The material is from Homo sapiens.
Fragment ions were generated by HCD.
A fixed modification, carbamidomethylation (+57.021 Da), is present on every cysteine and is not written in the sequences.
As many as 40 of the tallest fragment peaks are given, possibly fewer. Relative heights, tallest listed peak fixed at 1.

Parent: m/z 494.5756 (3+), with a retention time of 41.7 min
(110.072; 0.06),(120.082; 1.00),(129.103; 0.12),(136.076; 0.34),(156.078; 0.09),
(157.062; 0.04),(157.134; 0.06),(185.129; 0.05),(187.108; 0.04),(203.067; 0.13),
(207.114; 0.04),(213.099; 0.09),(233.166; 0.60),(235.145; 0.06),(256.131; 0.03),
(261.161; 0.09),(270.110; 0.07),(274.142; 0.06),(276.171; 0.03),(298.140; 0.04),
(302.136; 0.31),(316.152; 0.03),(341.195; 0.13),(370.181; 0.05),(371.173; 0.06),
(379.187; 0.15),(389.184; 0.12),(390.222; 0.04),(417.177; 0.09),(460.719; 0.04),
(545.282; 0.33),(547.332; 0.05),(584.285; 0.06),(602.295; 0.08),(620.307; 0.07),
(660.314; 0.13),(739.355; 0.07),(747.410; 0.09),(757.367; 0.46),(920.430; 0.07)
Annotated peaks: 156.08 y1; 213.10 y2; 341.20 y3; 545.28 y5; 660.31 y6; 757.37 y7; 379.19 y7^2; 920.43 y8; 460.72 y8^2; 261.16 b2; 739.36 y7-H2O; 370.18 y7-H2O^2; 233.17 a2; 203.07 int. SD; 270.11 int. PDG; 276.17 int. FK; 298.14 int. LSD-H2O; 302.14 int. SDV; 316.15 int. LSD; 417.18 int. PDGF; 602.30 int. PDGFKG; 110.07 Imm-H; 120.08 Imm-F; 136.08 Imm-Y
Matches: {"FLSDVYPDGFKGH": "secure"}
Modified residues: none; Elemental formula: C70H96N16O20; Theoretical neutral mass: 1480.6987 Da; Matched intensity: 82%; Measured neutral mass: 1480.705 Da